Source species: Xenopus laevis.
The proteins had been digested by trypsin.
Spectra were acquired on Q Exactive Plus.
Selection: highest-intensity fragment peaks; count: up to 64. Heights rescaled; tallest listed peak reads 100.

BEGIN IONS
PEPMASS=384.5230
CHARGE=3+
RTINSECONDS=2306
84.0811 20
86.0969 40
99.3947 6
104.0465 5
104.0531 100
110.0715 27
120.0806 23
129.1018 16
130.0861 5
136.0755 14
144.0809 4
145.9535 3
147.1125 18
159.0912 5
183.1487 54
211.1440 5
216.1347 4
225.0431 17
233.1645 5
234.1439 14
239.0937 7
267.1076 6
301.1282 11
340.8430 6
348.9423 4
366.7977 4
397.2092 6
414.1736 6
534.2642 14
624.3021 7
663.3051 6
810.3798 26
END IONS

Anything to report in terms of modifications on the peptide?
None to report.

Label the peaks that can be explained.
147.1125 (y1), 234.1439 (y2), 397.2092 (y3), 534.2642 (y4), 663.3051 (y5), 810.3798 (y6), 340.8430 (y8^3+), 129.1018 (y1-H2O), 130.0861 (y1-NH3), 216.1347 (y2-H2O), 183.1487 (internal-PL-CO), 211.1440 (internal-PL), 267.1076 (internal-EH), 301.1282 (internal-HY), 414.1736 (internal-FEH), 84.0811 (K-NH3 immonium), 86.0969 (L/I immonium), 104.0531 (M immonium), 110.0715 (H immonium), 120.0806 (F immonium), 136.0755 (Y immonium)

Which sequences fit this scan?
MPLFEHYSK (prob. 0.99)